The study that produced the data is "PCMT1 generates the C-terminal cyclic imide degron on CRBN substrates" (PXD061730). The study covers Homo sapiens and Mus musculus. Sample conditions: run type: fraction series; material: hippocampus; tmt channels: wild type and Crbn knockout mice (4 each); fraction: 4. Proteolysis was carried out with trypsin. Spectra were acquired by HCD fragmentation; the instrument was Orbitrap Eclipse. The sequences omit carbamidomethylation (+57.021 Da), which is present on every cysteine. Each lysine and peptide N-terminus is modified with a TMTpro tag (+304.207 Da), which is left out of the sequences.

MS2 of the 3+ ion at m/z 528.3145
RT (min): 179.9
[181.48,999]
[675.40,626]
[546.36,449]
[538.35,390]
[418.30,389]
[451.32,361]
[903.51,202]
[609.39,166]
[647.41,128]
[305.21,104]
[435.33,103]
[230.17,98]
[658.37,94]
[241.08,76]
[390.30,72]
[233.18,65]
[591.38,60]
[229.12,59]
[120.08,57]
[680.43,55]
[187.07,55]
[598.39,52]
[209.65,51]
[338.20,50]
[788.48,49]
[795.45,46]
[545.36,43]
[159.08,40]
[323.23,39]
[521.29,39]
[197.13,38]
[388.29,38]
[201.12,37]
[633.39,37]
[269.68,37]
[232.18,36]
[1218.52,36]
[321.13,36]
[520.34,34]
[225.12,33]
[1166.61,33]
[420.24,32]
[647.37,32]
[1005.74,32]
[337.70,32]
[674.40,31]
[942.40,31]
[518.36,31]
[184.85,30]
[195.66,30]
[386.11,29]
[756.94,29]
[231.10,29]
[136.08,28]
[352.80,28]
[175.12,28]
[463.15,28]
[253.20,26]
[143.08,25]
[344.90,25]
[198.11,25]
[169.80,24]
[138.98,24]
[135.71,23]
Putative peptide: LQELDAASK
Posterior probability: 0.99
Modifications: only the fixed ones
Elemental formula: C57[13C]14H121N13[15N]4O22
Calculated mass: 1581.9223 Da
Bonds covered: 8 of 8
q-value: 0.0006
Ion assignments: {"143.08": "AA internal", "159.08": "AS internal", "187.07": "DA internal", "201.12": "LD-CO internal", "229.12": "LD internal", "269.68": "y2 2+", "305.21": "whole tag", "390.30": "a1", "418.30": "b1", "451.32": "y1", "518.36": "a2", "520.34": "y2-H2O", "538.35": "y2", "546.36": "b2", "591.38": "y3-H2O", "609.39": "y3", "647.41": "a3", "658.37": "b3-NH3", "675.40": "b3", "680.43": "y4", "788.48": "b4", "795.45": "y5", "903.51": "b5"}